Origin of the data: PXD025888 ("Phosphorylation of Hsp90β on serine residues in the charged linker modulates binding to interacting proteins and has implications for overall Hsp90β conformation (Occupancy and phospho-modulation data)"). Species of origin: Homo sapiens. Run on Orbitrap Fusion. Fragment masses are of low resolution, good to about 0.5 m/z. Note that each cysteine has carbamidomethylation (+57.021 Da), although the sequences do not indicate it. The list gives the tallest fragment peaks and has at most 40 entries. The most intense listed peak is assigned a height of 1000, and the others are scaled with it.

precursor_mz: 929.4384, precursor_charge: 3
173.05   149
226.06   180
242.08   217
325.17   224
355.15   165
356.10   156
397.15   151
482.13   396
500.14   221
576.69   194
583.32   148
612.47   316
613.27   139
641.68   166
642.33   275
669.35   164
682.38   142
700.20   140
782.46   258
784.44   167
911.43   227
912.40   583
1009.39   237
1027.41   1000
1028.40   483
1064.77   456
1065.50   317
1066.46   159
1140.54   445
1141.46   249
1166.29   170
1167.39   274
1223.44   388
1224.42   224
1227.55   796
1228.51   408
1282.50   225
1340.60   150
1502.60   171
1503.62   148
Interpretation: unassigned
Neutral mass: 2785.293 Da